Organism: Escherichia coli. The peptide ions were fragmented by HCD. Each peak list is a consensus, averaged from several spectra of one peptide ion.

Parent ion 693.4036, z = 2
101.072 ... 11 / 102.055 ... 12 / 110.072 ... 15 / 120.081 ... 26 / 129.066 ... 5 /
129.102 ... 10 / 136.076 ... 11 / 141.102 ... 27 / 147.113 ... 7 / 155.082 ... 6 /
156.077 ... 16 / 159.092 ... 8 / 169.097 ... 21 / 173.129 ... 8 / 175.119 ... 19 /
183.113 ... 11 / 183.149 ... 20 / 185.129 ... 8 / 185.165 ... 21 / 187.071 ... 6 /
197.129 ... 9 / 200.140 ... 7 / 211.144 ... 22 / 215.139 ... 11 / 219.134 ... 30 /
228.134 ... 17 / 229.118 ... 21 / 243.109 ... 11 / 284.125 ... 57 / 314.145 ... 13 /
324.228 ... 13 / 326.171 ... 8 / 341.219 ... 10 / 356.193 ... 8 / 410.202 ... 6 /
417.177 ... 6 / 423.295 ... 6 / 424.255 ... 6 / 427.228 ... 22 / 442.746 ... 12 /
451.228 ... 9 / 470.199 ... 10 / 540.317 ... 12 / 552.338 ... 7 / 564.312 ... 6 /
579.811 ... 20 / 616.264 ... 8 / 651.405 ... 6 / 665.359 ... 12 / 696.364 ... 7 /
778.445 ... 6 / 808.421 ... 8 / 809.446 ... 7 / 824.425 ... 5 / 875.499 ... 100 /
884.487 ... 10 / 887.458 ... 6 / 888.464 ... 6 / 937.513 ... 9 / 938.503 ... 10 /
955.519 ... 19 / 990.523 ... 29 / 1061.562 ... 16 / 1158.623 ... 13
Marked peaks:
101.072: Q immonium
200.140: a2
219.134: y2
228.134: b2
356.193: b3
410.202: b4-NH3
427.228: b4
540.317: b5
696.364: b7-H2O
809.446: b8-H2O
884.487: b9
937.513: b10-H2O
938.503: b10-NH3
955.519: b10
Candidates, best first:
1. INQALSSIGALVLS (99%)
Modified residues: none; Molecular formula: C61H108N16O20; Protein: Bifunctional protein HldE (hldE, P76658); Order taken from the database: I1-N2, S6-G9, L11-V12, L13-S14